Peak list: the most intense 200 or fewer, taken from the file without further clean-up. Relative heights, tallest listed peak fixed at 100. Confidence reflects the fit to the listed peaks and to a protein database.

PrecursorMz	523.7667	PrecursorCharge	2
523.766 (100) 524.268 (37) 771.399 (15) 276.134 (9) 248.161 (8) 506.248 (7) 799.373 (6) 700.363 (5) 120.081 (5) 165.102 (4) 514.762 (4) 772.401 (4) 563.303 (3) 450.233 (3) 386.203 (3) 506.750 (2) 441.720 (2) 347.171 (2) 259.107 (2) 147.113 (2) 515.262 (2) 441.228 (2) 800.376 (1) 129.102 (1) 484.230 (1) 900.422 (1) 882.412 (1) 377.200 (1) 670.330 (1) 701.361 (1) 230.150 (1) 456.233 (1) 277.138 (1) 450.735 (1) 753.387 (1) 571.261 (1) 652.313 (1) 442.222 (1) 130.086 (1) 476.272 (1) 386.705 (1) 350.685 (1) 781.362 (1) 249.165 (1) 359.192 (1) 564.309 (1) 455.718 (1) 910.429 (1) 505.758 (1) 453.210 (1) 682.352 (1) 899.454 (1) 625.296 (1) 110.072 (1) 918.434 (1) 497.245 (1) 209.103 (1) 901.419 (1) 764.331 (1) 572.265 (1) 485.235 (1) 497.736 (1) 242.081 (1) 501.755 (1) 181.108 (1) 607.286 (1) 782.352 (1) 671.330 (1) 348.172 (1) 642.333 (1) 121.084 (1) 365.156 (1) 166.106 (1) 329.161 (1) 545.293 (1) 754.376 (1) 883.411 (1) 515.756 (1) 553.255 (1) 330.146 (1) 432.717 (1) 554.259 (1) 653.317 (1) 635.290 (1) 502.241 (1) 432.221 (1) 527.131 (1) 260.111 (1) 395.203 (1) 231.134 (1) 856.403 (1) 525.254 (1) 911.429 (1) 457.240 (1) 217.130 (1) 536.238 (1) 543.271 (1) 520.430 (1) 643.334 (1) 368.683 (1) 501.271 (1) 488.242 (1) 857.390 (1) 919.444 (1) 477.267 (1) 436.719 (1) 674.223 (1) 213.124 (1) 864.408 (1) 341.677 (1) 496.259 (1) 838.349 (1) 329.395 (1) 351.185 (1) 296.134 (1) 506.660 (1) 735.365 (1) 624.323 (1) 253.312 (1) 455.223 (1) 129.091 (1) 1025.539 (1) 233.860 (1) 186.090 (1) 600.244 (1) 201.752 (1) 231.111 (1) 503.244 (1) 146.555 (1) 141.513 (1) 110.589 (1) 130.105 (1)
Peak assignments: 147.113 is y1 +K | 248.161 is y2 +T | 377.200 is y3 +E | 476.272 is y4 +V | 563.303 is y5 +S | 700.363 is y6 +H | 350.685 is y6++ | 771.399 is y7 +A | 386.203 is y7++ | 899.454 is y8 +Q | 450.233 is y8++ | 276.134 is b2 +FQ | 347.171 is b3 +A | 484.230 is b4 +H | 571.261 is b5 +S | 670.330 is b6 +V | 799.373 is b7 +E | 900.422 is b8 +T | 129.102 is y1-H2O | 130.086 is y1-NH3 | 230.150 is y2-H2O | 231.134 is y2-NH3 | 359.192 is y3-H2O | 545.293 is y5-H2O | 682.352 is y6-H2O | 341.677 is y6-H2O++ | 753.387 is y7-H2O | 754.376 is y7-NH3 | 441.228 is y8-H2O++ | 441.720 is y8-NH3++ | 259.107 is b2-NH3 | 329.161 is b3-H2O | 330.146 is b3-NH3 | 553.255 is b5-H2O | 652.313 is b6-H2O | 781.362 is b7-H2O | 782.352 is b7-NH3 | 882.412 is b8-H2O | 456.233 is a4 | 642.333 is a6 | 514.762 is precursor-H2O++ | 523.766 is precursor++ | 181.108 is int. AH-CO | 209.103 is int. AH | 296.134 is int. AHS | 395.203 is int. AHSV | 453.210 is int. HSVE | 110.072 is Imm-H | 120.081 is Imm-F | 121.084 is Imm-F 13C | 130.105 is y1-H2O 13C | 249.165 is y2 13C | 260.111 is b2-NH3 13C | 277.138 is b2 13C | 348.172 is b3 13C | 351.185 is y6++ 13C | 386.705 is y7++ 13C | 442.222 is y8-NH3++ 13C | 450.735 is y8++ 13C | 457.240 is a4 13C | 485.235 is b4 13C | 515.262 is precursor-H2O++ 13C | 524.268 is precursor++ 13C | 564.309 is y5 13C | 572.265 is b5 13C | 643.334 is a6 13C | 653.317 is b6-H2O 13C | 671.330 is b6 13C | 701.361 is y6 13C | 772.401 is y7 13C | 800.376 is b7 13C | 883.411 is b8-H2O 13C | 901.419 is b8 13C
Top hit: FQAHSVETK
Confidence in the match: very high
Modifications: none; Calculated mass: 1045.5193 Da; Explained intensity: 92%; Neutral mass: 1045.519 Da

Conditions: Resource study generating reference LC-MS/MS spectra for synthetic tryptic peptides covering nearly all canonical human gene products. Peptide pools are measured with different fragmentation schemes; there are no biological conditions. Sample details: run type: standard. For these spectra the fragmentation method was HCD. Source: synthetic peptides.